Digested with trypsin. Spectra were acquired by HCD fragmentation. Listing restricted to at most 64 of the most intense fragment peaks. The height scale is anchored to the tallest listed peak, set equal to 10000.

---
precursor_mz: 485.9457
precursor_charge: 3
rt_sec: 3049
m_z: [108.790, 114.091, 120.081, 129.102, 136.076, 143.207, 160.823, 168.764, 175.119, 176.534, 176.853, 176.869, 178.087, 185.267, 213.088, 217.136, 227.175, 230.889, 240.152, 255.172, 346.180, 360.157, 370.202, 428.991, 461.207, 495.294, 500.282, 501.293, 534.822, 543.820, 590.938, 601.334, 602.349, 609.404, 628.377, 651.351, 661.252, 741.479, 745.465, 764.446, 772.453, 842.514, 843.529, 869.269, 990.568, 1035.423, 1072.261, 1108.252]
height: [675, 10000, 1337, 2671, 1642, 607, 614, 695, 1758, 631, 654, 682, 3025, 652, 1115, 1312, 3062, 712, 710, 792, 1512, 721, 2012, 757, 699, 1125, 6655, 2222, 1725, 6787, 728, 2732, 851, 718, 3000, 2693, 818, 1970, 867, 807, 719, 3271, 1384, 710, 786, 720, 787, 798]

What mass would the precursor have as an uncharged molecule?
1454.815 Da, the result of (m/z minus 1.00728) times 3.

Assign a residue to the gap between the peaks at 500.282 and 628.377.
Observed difference: 128.095. Matching residue: lysine (K). Residue mass: 128.095.

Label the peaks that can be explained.
175.119: y1, 500.282: y4, 628.377: y5, 842.514: y7, 495.294: y8++, 543.820: y9++, 601.334: y10++, 255.172: b2, 370.202: b3, 534.822: y9-H2O++, 114.091: a1, 227.175: a2, 213.088: DP internal, 360.157: DPF internal, 461.207: DPFT internal, 120.081: imm(F)

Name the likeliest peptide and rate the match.
[+42.0106]-VLDPFTIKPLDR (0.99)

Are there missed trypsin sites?
None present.

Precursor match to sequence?
Compared with the calculated m/z (485.9450), the error amounts to +1.3 ppm.

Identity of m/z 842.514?
Peak m/z 842.514 -> y7: the last 7 residues (TIKPLDR), charge 1+.

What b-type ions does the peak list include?
b2 and b3.